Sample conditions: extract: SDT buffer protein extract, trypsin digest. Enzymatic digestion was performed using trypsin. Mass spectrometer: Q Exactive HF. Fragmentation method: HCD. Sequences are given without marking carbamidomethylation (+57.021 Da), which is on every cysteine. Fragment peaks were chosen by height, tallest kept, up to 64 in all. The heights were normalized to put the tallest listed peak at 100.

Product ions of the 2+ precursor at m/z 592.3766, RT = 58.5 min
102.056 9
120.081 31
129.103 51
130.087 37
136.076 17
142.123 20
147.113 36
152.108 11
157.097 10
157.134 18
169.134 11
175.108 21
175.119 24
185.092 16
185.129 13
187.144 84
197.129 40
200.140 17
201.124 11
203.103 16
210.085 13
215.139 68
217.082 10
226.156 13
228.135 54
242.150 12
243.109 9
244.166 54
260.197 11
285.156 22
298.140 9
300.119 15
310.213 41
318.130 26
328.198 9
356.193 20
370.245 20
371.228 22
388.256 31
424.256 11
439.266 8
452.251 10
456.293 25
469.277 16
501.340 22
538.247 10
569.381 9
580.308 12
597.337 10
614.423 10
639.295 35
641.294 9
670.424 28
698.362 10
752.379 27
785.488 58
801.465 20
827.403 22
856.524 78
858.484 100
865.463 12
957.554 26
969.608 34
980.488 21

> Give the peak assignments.
129.103 y1-18
130.087 y1-17
147.113 y1
187.144 a2
197.129 b2-18
215.139 b2
242.150 int. IAG
243.109 int. AGN
260.197 y2
285.156 int. GNL
310.213 b3-18
356.193 int. IAGN
370.245 y3-18
371.228 y3-17
388.256 y3
469.277 int. NLIQ
501.340 y4
614.423 y5
785.488 y7
856.524 y8
969.608 y9

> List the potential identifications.
1. LTIAGNLIQIK (99%)

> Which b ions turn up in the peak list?
b2.

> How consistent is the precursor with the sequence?
The calculated value is m/z 592.3741, and the resulting error is +4.3 ppm.

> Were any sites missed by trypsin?
None were missed.

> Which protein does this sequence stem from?
Uncharacterized protein LOC116295612 (LOC116295612, A0A6P8I3E8, Actinia tenebrosa), residues 70 to 80.